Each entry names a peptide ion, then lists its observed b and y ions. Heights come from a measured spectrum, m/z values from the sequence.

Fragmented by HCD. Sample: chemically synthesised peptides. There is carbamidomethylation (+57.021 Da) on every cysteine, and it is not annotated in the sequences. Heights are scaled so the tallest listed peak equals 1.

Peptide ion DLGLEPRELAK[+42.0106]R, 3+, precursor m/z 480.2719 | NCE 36
175.12 0.070 <y1>
229.12 0.070 <b2>
286.14 0.030 <b3>
345.22 0.010 <y2>
416.26 0.030 <y3>
456.27 0.560 <y7^2>
520.80 0.050 <y8^2>
529.35 0.040 <y4>
577.34 0.070 <y9^2>
605.85 1.000 <y10^2>
658.39 0.040 <y5>
1023.55 0.010 <b9>

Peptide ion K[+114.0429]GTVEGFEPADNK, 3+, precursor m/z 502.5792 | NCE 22
147.11 0.010 <y1>
261.16 0.060 <y2>
272.64 0.400 <y5^2>
315.17 0.020 <b5^2>
337.16 0.020 <y6^2>
343.68 0.020 <b6^2>
376.18 0.030 <y3>
401.21 0.020 <b3>
410.70 0.020 <y7^2>
417.21 0.080 <b7^2>
439.21 0.010 <y8^2>
447.22 0.050 <y4>
481.73 0.140 <b8^2>
500.28 0.070 <b4>
530.26 0.010 <b9^2>
544.27 1.000 <y5>
629.33 0.120 <b5>
673.32 0.150 <y6>
686.35 0.320 <b6>
820.38 0.020 <y7>
833.42 0.260 <b7>
877.41 0.040 <y8>
962.46 0.150 <b8>

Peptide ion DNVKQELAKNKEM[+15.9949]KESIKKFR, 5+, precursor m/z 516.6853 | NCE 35
175.12 0.517 <y1>
225.64 0.135 <y3^2>
230.08 0.978 <b2>
289.69 0.202 <y4^2>
322.19 0.540 <y2>
329.15 0.112 <b3>
346.23 0.045 <y5^2>
357.67 0.034 <b6^2>
389.75 0.225 <y6^2>
394.89 0.056 <y9^3>
437.91 0.022 <y10^3>
450.28 1.000 <y3>
454.27 0.101 <y7^2>
457.24 0.101 <b4>
480.61 0.067 <y11^3>
518.32 0.146 <y8^2>
518.62 0.180 <y12^3>
561.32 0.337 <y13^3>
578.38 0.472 <y4>
585.00 0.641 <y14^3>
591.84 0.157 <y9^2>
622.69 0.191 <y15^3>
656.36 0.157 <y10^2>
665.71 0.135 <y16^3>
691.46 0.067 <y5>
699.37 0.101 <b12^2>
708.39 0.180 <y17^3>
714.34 0.337 <b6>
720.41 0.135 <y11^2>
751.09 0.180 <y18^3>
777.43 0.202 <y12^2>
778.49 0.146 <y6>
876.99 0.045 <y14^2>
907.54 0.101 <y7>

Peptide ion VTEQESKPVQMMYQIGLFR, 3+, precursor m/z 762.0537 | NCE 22
201.12 0.333 <b2>
492.29 0.833 <y4>
563.79 0.333 <b10^2>
587.27 0.167 <b5>
605.38 0.667 <y5>
629.31 0.500 <b11^2>
733.44 0.667 <y6>
741.88 0.167 <y12^2>
849.45 0.333 <y14^2>
896.50 1.000 <y7>
913.97 0.333 <y15^2>
978.00 0.500 <y16^2>
998.52 0.167 <b9>
1027.54 0.500 <y8>
1042.52 0.500 <y17^2>
1093.04 0.333 <y18^2>
1158.58 0.333 <y9>

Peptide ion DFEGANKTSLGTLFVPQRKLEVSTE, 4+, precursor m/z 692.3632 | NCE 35
148.06 1.000 <y1>
249.11 0.364 <y2>
263.10 0.955 <b2>
336.14 0.136 <y3>
392.15 0.227 <b3>
435.21 0.045 <y4>
449.17 0.045 <b4>
593.82 0.545 <y10^2>
643.36 0.182 <y11^2>
711.74 0.045 <y19^3>
716.89 0.318 <y12^2>
773.44 0.227 <y13^2>
792.44 0.227 <y22^3>
823.96 0.091 <y14^2>
835.45 0.273 <y23^3>
852.47 0.455 <y15^2>
909.01 0.136 <y16^2>
950.42 0.136 <b9>
952.53 0.136 <y17^2>
961.53 0.045 <y8>
1003.05 0.136 <y18^2>
1186.64 0.545 <y10>
1285.71 0.045 <y11>

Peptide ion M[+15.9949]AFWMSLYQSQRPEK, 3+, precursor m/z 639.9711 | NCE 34
147.11 0.530 <y1>
219.08 0.730 <b2>
366.15 0.460 <b3>
372.70 0.070 <y6^2>
373.21 0.310 <y3>
518.26 0.340 <y8^2>
529.31 0.210 <y4>
552.23 0.070 <b4>
574.81 0.140 <y9^2>
618.32 0.590 <y10^2>
657.37 0.200 <y5>
683.84 0.370 <y11^2>
744.40 1.000 <y6>
776.88 0.330 <y12^2>
850.42 0.150 <y13^2>
872.46 0.830 <y7>
1035.52 0.800 <y8>
1148.61 0.260 <y9>
1235.64 0.600 <y10>
1366.68 0.230 <y11>

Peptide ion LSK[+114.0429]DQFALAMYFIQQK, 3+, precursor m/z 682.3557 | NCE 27
147.11 0.070 <y1>
201.12 0.090 <b2>
275.17 0.110 <y2>
332.19 0.040 <y5^2>
403.23 0.270 <y3>
413.73 0.120 <y6^2>
417.21 0.060 <b6^2>
443.26 0.010 <b3>
452.73 0.240 <b7^2>
479.25 0.090 <y7^2>
509.27 0.190 <b8^2>
514.77 0.020 <y8^2>
516.31 0.350 <y4>
544.79 0.230 <b9^2>
558.29 0.040 <b4>
571.31 0.030 <y9^2>
610.31 0.050 <b10^2>
663.38 0.720 <y5>
686.35 0.110 <b5>
691.84 0.040 <b11^2>
765.38 0.020 <b12^2>
826.45 1.000 <y6>
833.42 0.140 <b6>
904.45 0.550 <b7>
922.97 0.020 <y14^2>
957.49 0.790 <y7>
966.49 0.020 <y15^2>
1017.54 0.160 <b8>
1028.52 0.600 <y8>
1088.57 0.290 <b9>
1141.61 0.210 <y9>
1212.64 0.030 <y10>
1219.61 0.110 <b10>
1382.68 0.030 <b11>

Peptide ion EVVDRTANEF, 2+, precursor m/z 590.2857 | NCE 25
166.09 0.830 <y1>
229.12 0.660 <b2>
295.13 0.160 <y2>
328.19 0.060 <b3>
409.17 0.150 <y3>
443.22 0.080 <b8^2>
476.23 0.130 <y8^2>
480.21 0.030 <y4>
507.75 0.280 <b9^2>
525.76 0.020 <y9^2>
599.31 0.070 <b5>
700.36 0.060 <b6>
737.36 0.100 <y6>
771.40 0.200 <b7>
852.38 0.420 <y7>
885.44 0.290 <b8>
951.45 1.000 <y8>
1014.49 0.300 <b9>
1050.52 0.020 <y9>

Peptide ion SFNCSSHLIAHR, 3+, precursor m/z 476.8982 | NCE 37
175.12 0.950 <y1>
235.11 0.200 <b2>
312.18 0.210 <y2>
373.72 0.330 <y6^2>
383.21 0.730 <y3>
417.24 0.070 <y7^2>
496.30 1.000 <y4>
540.77 0.230 <y9^2>
597.79 0.210 <y10^2>
609.38 1.000 <y5>
746.44 0.330 <y6>
833.47 0.300 <y7>
920.51 0.470 <y8>

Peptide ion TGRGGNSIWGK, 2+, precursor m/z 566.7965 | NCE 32
147.11 0.340 <y1>
204.13 0.780 <y2>
372.20 0.030 <b4>
390.21 0.690 <y3>
465.23 0.040 <b9^2>
493.74 0.090 <b10^2>
543.26 0.040 <b6>
630.30 0.300 <b7>
743.38 1.000 <b8>
818.42 0.110 <y8>
929.46 0.540 <b9>
986.48 0.300 <b10>